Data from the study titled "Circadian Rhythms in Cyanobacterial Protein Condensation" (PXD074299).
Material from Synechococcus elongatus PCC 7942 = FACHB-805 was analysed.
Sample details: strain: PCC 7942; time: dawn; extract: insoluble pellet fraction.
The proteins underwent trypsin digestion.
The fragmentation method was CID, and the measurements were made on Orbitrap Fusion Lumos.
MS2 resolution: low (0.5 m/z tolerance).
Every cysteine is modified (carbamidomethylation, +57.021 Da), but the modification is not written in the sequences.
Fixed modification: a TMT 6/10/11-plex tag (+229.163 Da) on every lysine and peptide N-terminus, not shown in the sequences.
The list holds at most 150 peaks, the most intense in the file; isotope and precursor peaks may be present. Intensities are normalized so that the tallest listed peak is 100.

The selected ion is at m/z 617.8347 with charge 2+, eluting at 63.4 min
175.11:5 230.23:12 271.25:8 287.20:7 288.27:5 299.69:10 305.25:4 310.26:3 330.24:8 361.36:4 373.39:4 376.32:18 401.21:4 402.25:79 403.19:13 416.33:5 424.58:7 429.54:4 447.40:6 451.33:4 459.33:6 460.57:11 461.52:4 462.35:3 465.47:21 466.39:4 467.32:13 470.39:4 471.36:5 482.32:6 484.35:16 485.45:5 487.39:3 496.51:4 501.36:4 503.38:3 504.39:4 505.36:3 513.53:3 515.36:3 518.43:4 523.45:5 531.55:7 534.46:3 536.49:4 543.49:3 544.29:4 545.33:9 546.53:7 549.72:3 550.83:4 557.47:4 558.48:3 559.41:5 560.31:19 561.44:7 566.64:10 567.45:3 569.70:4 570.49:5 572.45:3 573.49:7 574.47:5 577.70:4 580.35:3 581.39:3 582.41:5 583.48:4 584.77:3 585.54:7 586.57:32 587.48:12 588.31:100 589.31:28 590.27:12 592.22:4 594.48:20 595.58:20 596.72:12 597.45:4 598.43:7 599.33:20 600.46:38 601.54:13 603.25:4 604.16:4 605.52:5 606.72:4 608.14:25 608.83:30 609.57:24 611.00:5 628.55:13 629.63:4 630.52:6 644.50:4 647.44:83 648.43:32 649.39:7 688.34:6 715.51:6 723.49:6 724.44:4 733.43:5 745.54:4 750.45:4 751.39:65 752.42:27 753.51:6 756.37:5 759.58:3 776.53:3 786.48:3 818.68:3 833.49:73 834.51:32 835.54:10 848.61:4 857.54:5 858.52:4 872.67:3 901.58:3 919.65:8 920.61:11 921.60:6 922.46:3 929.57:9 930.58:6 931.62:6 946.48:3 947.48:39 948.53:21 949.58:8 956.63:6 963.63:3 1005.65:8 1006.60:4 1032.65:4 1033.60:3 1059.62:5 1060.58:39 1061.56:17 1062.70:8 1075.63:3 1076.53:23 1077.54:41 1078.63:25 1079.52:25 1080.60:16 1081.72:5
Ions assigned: y1 at 175.11 | y2-17 at 271.25 | b1 at 287.20 | y2 at 288.27 | b2 at 402.25 | b2 isotope at 403.19 | b3 at 459.33 | y4-17 at 467.32 | y4 at 484.35 | y4 isotope at 485.45 | a4 at 560.31 | b4 at 588.31 | b4 isotope at 589.31 | parent-18^2 at 608.83 | y5 at 647.44 | y5 isotope at 648.43 | b5 at 751.39 | b5 isotope at 752.42 | y6 at 776.53 | y7 at 833.49 | y7 isotope at 834.51 | b7-18 at 929.57 | b7 at 947.48 | y8 at 948.53 | y8 isotope at 949.58 | b8 at 1060.58 | b8 isotope at 1061.56
Proposed peptides:
* GN[Deamidated]GEYPVLR | 0.99
Modifications: deamidation on N2
Molecular formula: C52[13C]4H88N13[15N]O17
Precursor error: -0.6 ppm
Explained intensity: 46%
Bonds covered: 7 of 8
Protein match: Iron deficiency-induced protein A (idiA, Q31L64)
Taxon: Synechococcus elongatus
Residues the ladder does not order: P6-V7